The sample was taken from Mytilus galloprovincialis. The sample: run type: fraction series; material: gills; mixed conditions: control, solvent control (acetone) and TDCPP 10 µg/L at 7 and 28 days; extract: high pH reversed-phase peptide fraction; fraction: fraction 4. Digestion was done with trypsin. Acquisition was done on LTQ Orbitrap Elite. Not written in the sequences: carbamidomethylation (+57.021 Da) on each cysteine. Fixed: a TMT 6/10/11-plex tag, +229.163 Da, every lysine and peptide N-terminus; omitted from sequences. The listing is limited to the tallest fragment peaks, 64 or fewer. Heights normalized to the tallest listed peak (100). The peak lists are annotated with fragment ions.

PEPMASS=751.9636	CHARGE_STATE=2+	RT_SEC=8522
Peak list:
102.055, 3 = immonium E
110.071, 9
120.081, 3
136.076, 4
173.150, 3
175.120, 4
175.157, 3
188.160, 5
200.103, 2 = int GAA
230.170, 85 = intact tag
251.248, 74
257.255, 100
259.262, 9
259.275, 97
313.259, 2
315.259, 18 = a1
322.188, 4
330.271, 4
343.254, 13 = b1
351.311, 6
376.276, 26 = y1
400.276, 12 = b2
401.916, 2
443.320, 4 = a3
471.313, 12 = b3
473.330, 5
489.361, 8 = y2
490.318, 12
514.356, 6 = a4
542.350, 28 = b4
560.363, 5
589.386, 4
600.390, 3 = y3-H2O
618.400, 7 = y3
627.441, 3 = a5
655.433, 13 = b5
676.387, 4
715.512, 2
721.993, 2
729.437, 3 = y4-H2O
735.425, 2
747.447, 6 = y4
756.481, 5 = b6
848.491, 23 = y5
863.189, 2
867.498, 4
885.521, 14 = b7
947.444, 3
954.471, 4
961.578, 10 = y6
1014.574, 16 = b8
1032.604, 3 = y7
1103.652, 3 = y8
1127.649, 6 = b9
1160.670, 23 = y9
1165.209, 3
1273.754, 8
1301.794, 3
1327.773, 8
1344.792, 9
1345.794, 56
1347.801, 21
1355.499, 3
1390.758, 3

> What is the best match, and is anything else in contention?
IGAAITEELK - near certain, 99%

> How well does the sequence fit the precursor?
Expected m/z 751.9633; deviation +0.3 ppm.

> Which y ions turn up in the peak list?
y1, y2, y3, y4, y5, y6, y7, y8 and y9.

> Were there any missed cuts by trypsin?
No, none.

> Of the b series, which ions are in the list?
b1, b2, b3, b4, b5, b6, b7, b8 and b9.